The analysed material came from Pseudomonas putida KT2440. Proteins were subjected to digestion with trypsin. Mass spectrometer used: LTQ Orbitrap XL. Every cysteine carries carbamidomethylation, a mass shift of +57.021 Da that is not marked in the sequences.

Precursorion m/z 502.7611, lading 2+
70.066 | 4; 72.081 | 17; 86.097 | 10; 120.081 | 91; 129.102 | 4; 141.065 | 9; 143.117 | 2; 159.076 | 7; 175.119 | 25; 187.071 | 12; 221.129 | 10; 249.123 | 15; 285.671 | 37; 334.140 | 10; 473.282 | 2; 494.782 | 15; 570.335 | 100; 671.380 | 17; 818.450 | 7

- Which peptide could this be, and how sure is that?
  ADFTPQVAR
Match confidence: highly likely
Runners-up: ADFTPLQGR (less likely)
The evidence is split between these peptides.

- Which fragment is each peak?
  {"imm(P)": 70.066, "imm(V)": 72.081, "imm(F)": 120.081, "a2": 159.076, "y1": 175.119, "b2": 187.071, "int(FT-CO)": 221.129, "int(FT)": 249.123, "y5++": 285.671, "b3": 334.140, "y4": 473.282, "y5": 570.335, "y6": 671.380, "y7": 818.450}

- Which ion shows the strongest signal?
  The m/z 570.335 peak is y5, meaning the last 5 residues (PQVAR), charge 1+.

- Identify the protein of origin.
  ATP phosphoribosyltransferase regulatory subunit (hisZ, Q88DD7), residues 82 to 90.

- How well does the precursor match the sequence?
  Error in ppm: -1.0 (calculated m/z 502.7616).